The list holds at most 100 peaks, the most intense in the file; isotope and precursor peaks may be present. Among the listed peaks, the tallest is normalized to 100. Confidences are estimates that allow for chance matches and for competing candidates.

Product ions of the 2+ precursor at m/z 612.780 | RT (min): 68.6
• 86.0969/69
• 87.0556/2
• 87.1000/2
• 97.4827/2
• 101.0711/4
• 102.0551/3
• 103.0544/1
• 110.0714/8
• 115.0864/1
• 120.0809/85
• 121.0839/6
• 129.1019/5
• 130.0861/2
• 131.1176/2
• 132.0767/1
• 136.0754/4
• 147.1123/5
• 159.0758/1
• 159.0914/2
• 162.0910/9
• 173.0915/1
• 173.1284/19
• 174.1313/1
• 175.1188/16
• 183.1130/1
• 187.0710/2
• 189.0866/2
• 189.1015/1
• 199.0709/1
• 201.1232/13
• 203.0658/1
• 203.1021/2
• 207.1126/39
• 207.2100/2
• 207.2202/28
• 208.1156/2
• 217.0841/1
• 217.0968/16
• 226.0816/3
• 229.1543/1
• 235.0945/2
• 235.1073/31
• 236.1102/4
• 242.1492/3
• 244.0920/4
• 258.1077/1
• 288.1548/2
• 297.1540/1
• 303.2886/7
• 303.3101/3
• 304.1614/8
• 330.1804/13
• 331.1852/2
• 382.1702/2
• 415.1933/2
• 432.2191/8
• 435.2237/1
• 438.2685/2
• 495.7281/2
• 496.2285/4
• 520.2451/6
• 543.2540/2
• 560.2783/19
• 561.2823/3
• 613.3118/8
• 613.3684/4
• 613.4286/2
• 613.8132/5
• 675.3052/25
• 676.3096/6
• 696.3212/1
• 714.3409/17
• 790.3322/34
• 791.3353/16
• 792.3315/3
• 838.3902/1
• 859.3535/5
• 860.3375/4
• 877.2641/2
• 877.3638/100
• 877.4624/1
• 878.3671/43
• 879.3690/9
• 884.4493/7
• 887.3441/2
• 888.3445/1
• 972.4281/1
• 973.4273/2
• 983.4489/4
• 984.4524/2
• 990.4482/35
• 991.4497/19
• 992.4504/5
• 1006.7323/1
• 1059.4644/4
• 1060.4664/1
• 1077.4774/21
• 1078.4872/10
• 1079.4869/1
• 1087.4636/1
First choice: FSLSDDQQER
Estimated probability: 99%
Modifications: none | Molecular formula: C50H77N15O21 | Theoretical neutral mass: 1223.5418 Da | Explained intensity: 80% | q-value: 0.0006 | Organism: Mus musculus | Observed mass: 1223.545 Da | Residues the ladder does not order: none
Explained peaks: 175.1188: y1, 304.1614: y2, 432.2191: y3, 560.2783: y4, 675.3052: y5, 790.3322: y6, 877.3638: y7, 990.4482: y8, 495.7281: y8^2, 1077.4774: y9, 235.1073: b2, 435.2237: b4, 415.1933: y3-NH3, 543.2540: y4-NH3, 859.3535: y7-H2O, 860.3375: y7-NH3, 973.4273: y8-NH3, 1059.4644: y9-H2O, 217.0968: b2-H2O, 330.1804: b3-H2O, 207.1126: a2, 173.1284: internal-SL-CO, 183.1130: internal-SL-H2O, 201.1232: internal-SL, 203.0658: internal-SD, 244.0920: internal-DQ, 258.1077: internal-QE, 288.1548: internal-SLS, 86.0969: immonium L/I, 101.0711: immonium Q, 102.0551: immonium E, 120.0809: immonium F, 87.1000: immonium L/I 13C, 121.0839: immonium F 13C, 174.1313: internal-SL-CO 13C, 208.1156: a2 13C, 236.1102: b2 13C, 331.1852: b3-H2O 13C, 561.2823: y4 13C, 676.3096: y5 13C, 791.3353: y6 13C, 792.3315: y6 13C2, 878.3671: y7 13C, 879.3690: y7 13C2, 991.4497: y8 13C, 992.4504: y8 13C2, 1060.4664: y9-H2O 13C, 1078.4872: y9 13C, 1079.4869: y9 13C2

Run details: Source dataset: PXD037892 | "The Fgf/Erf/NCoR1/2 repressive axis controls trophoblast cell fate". The sample under study is from Mus musculus. The sample: strain: TSGFP trophoblast stem cell line; material: trophoblast stem cells; genotype: Tbl1x-3xFlag overexpression; treatment: PD0325901; dose: 3 µM; extract: anti-FLAG co-immunoprecipitation of nuclear extract, on-bead digest; method: Q Exactive HF. Proteolysis was carried out with trypsin. MS2 fragmentation method: HCD.